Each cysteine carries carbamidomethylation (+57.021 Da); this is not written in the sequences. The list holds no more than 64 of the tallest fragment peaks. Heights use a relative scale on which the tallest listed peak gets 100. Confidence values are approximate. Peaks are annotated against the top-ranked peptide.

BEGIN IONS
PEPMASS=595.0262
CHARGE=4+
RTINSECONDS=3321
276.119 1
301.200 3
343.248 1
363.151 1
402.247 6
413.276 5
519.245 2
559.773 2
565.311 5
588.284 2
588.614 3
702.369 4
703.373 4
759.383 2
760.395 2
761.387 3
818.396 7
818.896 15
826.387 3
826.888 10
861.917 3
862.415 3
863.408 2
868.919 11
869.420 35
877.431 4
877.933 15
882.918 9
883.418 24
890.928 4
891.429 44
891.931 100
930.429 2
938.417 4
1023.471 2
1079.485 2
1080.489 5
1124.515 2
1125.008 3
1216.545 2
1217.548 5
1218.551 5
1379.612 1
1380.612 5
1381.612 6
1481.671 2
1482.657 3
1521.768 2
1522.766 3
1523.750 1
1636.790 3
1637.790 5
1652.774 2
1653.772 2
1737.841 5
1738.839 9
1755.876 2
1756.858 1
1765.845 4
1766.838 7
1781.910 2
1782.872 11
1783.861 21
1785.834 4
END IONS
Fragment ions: c2+ (276.119); z3+ (343.248); c3+ (363.151); c9++ (559.773); c10++ (588.284); z8+ (863.408); z17++ (930.429); c17++ (938.417); c20++ (1124.515); c20++ 13C (1125.008)
Putative peptide: EESRRPSVCGPQDEGSSCLVK
Posterior probability: 90%
Also possible: -
Elemental formula: C94H157N31O37S2 | Calculated mass: 2376.0798 Da | Explained intensity: 4% | Bonds covered: 9 of 20 | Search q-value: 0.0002 | Protein: Leucine zipper protein 2 (Luzp2, Q8BGY3) | Species: Mus musculus | Residues whose order the peaks leave open: R5-C9, P11-D13, E14-S17, L19-V20

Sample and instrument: The sample was sourced from Mus musculus. Cross-linking mass spectrometry with the MS-cleavable cross-linker DSSO was used to map protein-protein interactions and complex architecture in synaptosome and microsome fractions from mouse hippocampus and cerebellum. Each preparation was fractionated by strong cation exchange and the later, higher-charged fractions were analysed by LC-MS. The sample: run type: fraction series; strain: C57BL/6; material: hippocampus; extract: synaptosome fraction; treatment: DSSO cross-linking; fraction: SCX fraction 19. Digestion was done with trypsin. Spectra were recorded on LTQ Orbitrap Elite using ETD fragmentation.